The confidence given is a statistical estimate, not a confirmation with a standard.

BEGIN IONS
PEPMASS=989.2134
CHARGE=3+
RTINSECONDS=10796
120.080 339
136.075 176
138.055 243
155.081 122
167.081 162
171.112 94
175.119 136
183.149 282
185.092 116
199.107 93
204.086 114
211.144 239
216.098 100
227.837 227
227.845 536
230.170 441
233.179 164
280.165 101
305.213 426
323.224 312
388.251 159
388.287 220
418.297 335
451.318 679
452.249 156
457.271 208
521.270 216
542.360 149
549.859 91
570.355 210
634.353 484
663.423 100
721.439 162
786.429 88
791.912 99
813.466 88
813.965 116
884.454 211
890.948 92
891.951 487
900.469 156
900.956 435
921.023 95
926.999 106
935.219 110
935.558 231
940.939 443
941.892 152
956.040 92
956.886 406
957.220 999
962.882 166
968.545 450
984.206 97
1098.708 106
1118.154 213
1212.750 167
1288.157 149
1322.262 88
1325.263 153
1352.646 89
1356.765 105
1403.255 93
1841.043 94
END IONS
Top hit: [TMTpro]-M[Oxidation]S[Phospho]LPLLAGGVADDINTNK[TMTpro]K[TMTpro]
Match probability: 0.99
Precursor mass error: +0.2 ppm; Intensity explained: 19%; Protein match: Disks large-associated protein 5 (DLGAP5, Q15398); Residues: 724-742; Taxon: Homo sapiens; Measured neutral mass: 2964.618 Da
Fragment ions: 451.32 (y1), 634.35 (b3-H3PO4), 305.21 (whole tag), 521.27 (b2-H3PO4), 1212.75 (y5), 452.25 (b1), 813.97 (y9^2), 1098.71 (y4), 663.42 (y6^2), 956.04 (y13^2), 549.86 (y4^2)

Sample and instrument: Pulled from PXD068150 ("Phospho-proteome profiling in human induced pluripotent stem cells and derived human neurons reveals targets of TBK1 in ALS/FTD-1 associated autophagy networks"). Species sampled: Homo sapiens. Sample conditions: method: TMTpro 18-plex, Orbitrap HCD MS2. Digestion: trypsin. The experiment used HCD for fragmentation.